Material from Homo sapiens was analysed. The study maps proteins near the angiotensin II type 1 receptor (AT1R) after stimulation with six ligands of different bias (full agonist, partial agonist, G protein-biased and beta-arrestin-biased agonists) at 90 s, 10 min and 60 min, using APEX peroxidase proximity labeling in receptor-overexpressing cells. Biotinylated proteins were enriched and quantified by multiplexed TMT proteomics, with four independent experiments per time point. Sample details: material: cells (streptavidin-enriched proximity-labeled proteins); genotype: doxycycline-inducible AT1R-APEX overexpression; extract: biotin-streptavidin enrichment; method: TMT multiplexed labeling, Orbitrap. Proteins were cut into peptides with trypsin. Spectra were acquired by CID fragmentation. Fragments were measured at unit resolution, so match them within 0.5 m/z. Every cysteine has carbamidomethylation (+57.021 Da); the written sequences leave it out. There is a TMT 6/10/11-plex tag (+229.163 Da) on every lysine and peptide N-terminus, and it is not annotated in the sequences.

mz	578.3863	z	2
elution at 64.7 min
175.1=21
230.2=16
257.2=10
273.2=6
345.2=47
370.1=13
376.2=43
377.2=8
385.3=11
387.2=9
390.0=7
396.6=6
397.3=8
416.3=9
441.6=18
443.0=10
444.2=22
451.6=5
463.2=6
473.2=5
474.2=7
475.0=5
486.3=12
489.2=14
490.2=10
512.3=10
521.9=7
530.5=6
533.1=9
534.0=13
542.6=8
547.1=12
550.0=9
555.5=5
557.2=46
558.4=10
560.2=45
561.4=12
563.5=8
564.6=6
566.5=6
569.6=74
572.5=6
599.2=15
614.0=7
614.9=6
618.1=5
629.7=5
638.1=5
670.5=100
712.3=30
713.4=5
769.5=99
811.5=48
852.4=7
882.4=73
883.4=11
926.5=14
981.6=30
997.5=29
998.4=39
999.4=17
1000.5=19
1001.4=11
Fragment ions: {"y1": 175.1, "y3": 387.2, "y4": 486.3, "y6": 712.3, "y7": 811.5, "b1": 345.2, "b2": 444.2, "b3": 557.2, "b4": 670.5, "b5": 769.5, "b7": 981.6, "y2-NH3": 257.2, "y3-NH3": 370.1, "a2": 416.3, "precursor-H2O 2+": 569.6, "b3 M+1": 558.4, "y6 M+1": 713.4}
Possible identities: {"DVLIVLVR": "very strong"}
Formula: C51[13C]4H99N12[15N]O13
Matched intensity: 49%
Bond coverage: 6 of 7
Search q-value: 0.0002
Measured neutral mass: 1154.758 Da
Residues whose order the peaks leave open: L6-V7